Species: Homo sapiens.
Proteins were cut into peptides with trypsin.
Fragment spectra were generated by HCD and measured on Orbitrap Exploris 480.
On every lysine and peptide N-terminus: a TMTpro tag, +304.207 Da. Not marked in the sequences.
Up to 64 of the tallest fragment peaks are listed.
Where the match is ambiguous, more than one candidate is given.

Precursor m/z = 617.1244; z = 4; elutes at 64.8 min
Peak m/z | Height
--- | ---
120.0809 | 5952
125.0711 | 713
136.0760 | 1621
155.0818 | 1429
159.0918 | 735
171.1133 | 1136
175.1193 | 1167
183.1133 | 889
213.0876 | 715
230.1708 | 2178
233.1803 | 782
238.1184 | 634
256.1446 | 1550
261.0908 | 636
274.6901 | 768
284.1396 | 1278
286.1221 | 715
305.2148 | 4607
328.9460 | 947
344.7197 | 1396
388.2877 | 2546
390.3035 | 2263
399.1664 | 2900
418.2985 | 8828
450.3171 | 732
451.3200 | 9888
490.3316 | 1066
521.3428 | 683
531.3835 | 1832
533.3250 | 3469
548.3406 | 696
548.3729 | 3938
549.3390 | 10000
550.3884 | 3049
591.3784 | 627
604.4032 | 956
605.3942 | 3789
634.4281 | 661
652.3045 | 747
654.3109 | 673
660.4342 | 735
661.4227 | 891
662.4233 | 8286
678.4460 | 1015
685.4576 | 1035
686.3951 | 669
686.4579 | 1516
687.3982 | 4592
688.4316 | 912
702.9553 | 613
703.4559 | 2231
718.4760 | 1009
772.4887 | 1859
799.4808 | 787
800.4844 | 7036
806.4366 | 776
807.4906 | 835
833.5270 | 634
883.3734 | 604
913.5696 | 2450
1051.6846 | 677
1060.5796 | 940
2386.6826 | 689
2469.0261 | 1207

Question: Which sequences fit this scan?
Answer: IMLPWDPTGKIGPK
Conf.: high
Alternative assignments: -

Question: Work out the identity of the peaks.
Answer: 155.0818 internal GP, 159.0918 Imm-W, 171.1133 internal IG, 213.0876 internal DP, 256.1446 internal PW-CO, 274.6901 y(2)(2+), 284.1396 internal PW, 305.2148 intact tag, 390.3035 a(1), 399.1664 internal PWD, 418.2985 b(1), 451.3200 y(1), 490.3316 internal GK, 521.3428 a(2), 548.3729 y(2), 549.3390 b(2), 591.3784 internal TGK, 604.4032 y(6)(2+), 605.3942 y(3), 634.4281 a(3), 660.4342 internal GKIG, 662.4233 b(3), 688.4316 internal PTGK, 703.4559 y(8)(2+), 718.4760 y(4), 1060.5796 b(6)

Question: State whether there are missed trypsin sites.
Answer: 1; cleavage was missed after K10.

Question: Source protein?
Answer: Small ribosomal subunit protein uS3 (RPS3, P23396), residues 188 to 201.